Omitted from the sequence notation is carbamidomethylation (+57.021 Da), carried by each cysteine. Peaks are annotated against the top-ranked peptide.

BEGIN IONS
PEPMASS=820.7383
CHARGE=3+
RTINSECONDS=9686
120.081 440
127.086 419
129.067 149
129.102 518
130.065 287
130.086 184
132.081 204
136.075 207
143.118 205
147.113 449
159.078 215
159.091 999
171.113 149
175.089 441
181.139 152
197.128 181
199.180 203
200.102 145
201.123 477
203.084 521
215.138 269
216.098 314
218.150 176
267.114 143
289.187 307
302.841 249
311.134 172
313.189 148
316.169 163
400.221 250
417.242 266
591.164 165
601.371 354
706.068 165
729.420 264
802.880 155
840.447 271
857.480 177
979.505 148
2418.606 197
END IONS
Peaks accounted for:
m/z 147.113: y1 +K
m/z 218.150: y2 +A
m/z 289.187: y3 +A
m/z 417.242: y4 +Q
m/z 601.371: y6 +AL
m/z 729.420: y7 +Q
m/z 857.480: y8 +Q
m/z 203.084: b2 +AM
m/z 316.169: b3 +L
m/z 129.102: y1-H2O
m/z 130.086: y1-NH3
m/z 201.123: y2-NH3
m/z 400.221: y4-NH3
m/z 840.447: y8-NH3
m/z 175.089: a2
m/z 143.118: internal GI-CO
m/z 171.113: internal GI
m/z 197.128: internal LT-H2O
m/z 200.102: internal QA
m/z 215.138: internal LT
m/z 216.098: internal TN
m/z 313.189: internal QAL
m/z 159.091: imm(W)
Shortlist:
#1 AMLTNMQGIDLDNWQQALQAAK, probability 0.90
Modifications: none | Explained intensity: 66% | Source protein: Bifunctional aspartokinase/homoserine dehydrogenase (thrA, B1VJ39) | Residues the ladder does not order: A1-M2, T4-W14, A17-L18

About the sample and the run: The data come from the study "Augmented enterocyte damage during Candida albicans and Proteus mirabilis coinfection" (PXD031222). Organisms in this study: Candida albicans and Proteus mirabilis HI4320. The sample: strain: HI4320; medium: KBM cell culture medium; treatment: none (unconditioned medium); time: 5 h. Cleaved with trypsin. Instrument of acquisition: Q Exactive HF.